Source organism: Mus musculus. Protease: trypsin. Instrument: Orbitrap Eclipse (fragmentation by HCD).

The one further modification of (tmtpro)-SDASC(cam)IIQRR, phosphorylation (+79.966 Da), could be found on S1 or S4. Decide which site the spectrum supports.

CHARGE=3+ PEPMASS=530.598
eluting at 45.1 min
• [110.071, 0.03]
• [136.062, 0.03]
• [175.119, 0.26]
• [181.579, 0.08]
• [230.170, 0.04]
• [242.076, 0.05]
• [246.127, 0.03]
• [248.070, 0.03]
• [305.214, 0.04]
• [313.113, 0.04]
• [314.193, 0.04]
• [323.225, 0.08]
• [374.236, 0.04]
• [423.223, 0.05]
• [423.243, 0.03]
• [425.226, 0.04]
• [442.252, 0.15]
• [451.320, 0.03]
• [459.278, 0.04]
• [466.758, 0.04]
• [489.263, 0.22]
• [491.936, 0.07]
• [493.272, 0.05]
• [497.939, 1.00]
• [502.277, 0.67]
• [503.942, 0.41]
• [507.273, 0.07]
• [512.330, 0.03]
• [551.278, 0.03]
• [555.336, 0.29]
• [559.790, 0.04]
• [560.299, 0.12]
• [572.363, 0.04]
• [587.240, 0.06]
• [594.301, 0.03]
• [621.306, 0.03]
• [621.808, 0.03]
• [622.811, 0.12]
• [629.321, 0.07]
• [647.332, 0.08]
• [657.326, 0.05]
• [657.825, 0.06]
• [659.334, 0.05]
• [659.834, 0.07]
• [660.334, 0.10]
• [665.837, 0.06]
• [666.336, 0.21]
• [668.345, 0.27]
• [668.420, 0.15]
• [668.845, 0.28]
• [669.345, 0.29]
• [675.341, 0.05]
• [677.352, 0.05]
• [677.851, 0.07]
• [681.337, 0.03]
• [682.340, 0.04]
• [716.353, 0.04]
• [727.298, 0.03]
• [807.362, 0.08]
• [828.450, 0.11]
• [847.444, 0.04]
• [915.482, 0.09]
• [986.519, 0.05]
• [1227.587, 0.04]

The evidence from y7(2+) at 466.758, y8(2+) at 502.277 and b2 at 587.240 fits S1 and not S4. The site is S1, that is, (tmtpro)-S(ph)DASC(cam)IIQRR.

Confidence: 99%
Ions assigned:
175.119 → y1
459.278 → y3
572.363 → y4
423.243 → y6(2+)
466.758 → y7(2+)
502.277 → y8(2+)
559.790 → y9(2+)
587.240 → b2
314.193 → y2-NH3
442.252 → y3-NH3
555.336 → y4-NH3
668.420 → y5-NH3
828.450 → y6-NH3
915.482 → y7-NH3
986.519 → y8-NH3
493.272 → y8-H2O(2+)
551.278 → y9-NH3(2+)
489.263 → b2-H3PO4
560.299 → b3-H3PO4
647.332 → b4-H3PO4
727.298 → b4-H2O
807.362 → b5-H3PO4
497.939 → parent-H3PO4(3+)
248.070 → SC(cam) internal
305.214 → tag ion